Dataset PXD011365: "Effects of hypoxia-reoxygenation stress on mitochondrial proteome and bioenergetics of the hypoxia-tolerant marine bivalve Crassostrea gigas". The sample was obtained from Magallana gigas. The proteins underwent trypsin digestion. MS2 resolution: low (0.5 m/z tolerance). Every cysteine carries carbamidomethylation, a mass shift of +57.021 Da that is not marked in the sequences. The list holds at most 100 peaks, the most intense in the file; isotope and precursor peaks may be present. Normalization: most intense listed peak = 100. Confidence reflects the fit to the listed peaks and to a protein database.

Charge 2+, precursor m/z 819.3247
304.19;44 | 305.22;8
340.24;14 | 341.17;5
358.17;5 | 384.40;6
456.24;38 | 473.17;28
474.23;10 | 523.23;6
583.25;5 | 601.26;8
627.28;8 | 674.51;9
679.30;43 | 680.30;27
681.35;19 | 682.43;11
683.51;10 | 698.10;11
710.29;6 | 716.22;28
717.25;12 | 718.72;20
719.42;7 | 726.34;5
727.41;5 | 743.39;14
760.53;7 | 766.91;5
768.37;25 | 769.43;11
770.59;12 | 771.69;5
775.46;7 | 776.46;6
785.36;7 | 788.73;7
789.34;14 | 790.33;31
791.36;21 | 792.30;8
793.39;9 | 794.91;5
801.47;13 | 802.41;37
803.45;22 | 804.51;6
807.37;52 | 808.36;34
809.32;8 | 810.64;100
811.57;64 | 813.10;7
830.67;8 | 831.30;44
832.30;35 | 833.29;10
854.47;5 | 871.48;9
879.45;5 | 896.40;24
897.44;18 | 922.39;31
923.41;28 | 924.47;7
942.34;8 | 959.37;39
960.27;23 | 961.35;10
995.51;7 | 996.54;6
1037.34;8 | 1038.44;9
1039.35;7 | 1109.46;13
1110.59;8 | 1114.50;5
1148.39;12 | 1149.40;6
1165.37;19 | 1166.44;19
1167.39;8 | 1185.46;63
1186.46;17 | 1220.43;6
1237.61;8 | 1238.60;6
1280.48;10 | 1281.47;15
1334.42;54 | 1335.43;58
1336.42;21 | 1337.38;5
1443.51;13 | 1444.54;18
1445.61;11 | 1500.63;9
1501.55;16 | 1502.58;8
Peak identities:
y2 +ER 304.19
y5 +PYD 679.30
y6 +Q 807.37
y7 +D 922.39
y8 +D 1037.34
y9 +Q 1165.37
y10 +D 1280.48
y11 +Y 1443.51
y12 +G 1500.63
b3 +HGY 358.17
b4 +D 473.17
b5 +Q 601.26
b6 +D 716.22
b7 +D 831.30
b8 +Q 959.37
b11 +PYD 1334.42
y6-H2O 789.34
y6-NH3 790.33
b3-H2O 340.24
b8-NH3 942.34
b9-H2O 1038.44
prec-H2O++ 810.64
b4 iso1 474.23
b6 iso1 717.25
y6 iso1 808.36
b8 iso1 960.27
Top hit: HGYDQDDQPYDER 99%
Mods: none
Elemental formula: C68H92N20O28
Precursor error: -2.5 ppm
Intensity explained: 41%
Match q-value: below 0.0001
Neutral mass: 1636.635 Da
Residues the ladder does not order: P9-D11, E12-R13